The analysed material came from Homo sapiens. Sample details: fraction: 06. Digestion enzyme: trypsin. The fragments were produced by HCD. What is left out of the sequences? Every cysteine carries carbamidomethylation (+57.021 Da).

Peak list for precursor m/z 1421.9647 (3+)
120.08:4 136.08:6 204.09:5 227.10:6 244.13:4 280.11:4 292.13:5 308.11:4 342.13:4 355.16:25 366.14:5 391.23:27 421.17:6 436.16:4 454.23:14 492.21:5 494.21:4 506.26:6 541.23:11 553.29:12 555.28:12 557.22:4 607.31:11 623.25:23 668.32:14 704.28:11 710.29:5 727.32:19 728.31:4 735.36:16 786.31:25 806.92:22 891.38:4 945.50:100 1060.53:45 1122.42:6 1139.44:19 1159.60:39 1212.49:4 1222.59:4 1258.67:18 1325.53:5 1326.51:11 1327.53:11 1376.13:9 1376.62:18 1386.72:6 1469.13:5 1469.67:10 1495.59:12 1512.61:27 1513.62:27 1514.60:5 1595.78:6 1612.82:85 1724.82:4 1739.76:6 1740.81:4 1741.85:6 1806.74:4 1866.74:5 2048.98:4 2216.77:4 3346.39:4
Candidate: MAYQEYPNSQNWPEDTNFCFQ[Deamidated]PEQVVDPIQTDPFK (prob. 95%)
Modifications: deamidation on Q21; Monoisotopic mass: 4262.8514 Da; Error: +4.9 ppm; Explained intensity: 83%; From protein: Microtubule-associated protein 4 (MAP4, P27816); Residues: 108-142; Organism: Homo sapiens; Measured neutral mass: 4262.872 Da; Residues whose order the peaks leave open: M1-Y3, P7-Q10, P13-F18, C19-F20, P22-E23, P28-I29, P33-K35
Assigned peaks: 120.08: imm F | 136.08: imm Y | 227.10: int. PE | 292.13: int. YQ | 308.11: int. FC | 342.13: int. PED | 355.16: int. PEQ | 366.14: b3 | 391.23: y3 | 421.17: int. YQE | 454.23: int. PEQV | 492.21: int. AYQE | 494.21: b4 | 506.26: y4 | 541.23: int. PNSQN | 553.29: int. PEQVV | 555.28: int. PIQTD | 557.22: int. PEDTN | 607.31: y5 | 623.25: b5 | 668.32: int. PEQVVD | 704.28: int. PEDTNF | 735.36: y6 | 786.31: b6 | 806.92: y14++ | 945.50: y8 | 1060.53: y9 | 1159.60: y10 | 1212.49: b10 | 1258.67: y11 | 1376.62: y23++ | 1386.72: y12 | 1469.67: y24++ | 1495.59: b12-NH3 | 1512.61: b12 | 1513.62: b12 isotope | 1595.78: y14-NH3 | 1612.82: y14 | 1724.82: y15-NH3 | 1739.76: y29++ | 1741.85: y15 | 2048.98: y17